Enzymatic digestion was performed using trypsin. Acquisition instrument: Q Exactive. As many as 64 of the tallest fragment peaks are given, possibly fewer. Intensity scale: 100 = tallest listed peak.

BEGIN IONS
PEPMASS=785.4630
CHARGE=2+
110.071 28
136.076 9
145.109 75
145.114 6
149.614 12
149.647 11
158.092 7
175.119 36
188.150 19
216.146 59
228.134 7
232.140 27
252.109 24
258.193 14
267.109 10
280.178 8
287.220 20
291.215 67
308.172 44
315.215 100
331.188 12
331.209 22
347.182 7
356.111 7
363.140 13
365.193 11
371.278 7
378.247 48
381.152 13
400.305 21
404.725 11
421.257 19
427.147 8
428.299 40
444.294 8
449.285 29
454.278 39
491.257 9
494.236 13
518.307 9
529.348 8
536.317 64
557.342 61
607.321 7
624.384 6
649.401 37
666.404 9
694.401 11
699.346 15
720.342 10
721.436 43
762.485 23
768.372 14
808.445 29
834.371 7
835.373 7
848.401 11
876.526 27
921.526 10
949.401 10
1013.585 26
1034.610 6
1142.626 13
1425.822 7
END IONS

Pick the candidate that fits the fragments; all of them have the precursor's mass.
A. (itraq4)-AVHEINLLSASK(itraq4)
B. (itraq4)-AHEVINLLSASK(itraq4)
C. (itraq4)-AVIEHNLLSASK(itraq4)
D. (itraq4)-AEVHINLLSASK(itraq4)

It is C, (itraq4)-AVIEHNLLSASK(itraq4).

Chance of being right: 0.99
Marked peaks: 110.07 is immonium H; 145.11 is whole tag; 188.15 is a1; 216.15 is b1; 228.13 is NL internal; 252.11 is HN internal; 267.11 is EH internal; 287.22 is a2; 291.22 is y1; 315.22 is b2; 363.14 is EHN-H2O internal; 365.19 is HNL internal; 378.25 is y2; 381.15 is EHN internal; 400.31 is a3; 404.73 is b6^2; 428.30 is b3; 449.29 is y3; 494.24 is IEHN internal; 518.31 is y4-H2O; 529.35 is a4; 536.32 is y4; 557.34 is b4; 649.40 is y5; 666.40 is a5; 694.40 is b5; 762.49 is y6; 808.45 is b6; 876.53 is y7; 921.53 is b7; 1013.59 is y8; 1034.61 is b8; 1142.63 is y9